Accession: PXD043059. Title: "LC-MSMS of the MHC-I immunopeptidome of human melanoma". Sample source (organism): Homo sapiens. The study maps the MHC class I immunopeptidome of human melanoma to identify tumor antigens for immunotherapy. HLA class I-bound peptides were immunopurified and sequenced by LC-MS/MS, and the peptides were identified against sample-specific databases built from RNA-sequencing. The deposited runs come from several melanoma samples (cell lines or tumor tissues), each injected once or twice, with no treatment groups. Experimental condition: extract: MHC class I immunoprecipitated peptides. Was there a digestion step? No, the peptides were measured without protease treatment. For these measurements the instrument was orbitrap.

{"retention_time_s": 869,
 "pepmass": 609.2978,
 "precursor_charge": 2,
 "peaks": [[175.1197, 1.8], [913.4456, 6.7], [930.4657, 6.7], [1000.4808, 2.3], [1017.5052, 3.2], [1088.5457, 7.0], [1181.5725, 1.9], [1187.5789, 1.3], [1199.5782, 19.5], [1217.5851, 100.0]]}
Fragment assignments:
y1 +R	175.12
y8	930.47
y9 +S	1017.51
y10 +A	1088.55
y8-NH3	913.45
y9-NH3	1000.48
precursor	1217.59
Hits: {"EASPGSETQRR": "90%"}
Chemical formula: C47H80N18O20; Error: +1.2 ppm; Explained intensity: 85%; Backbone bonds with an ion: 4 of 10; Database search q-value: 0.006; Protein match: RNA-binding protein 10 (RBM10, P98175); Species: Homo sapiens; Stretches of unproven order: P4-R10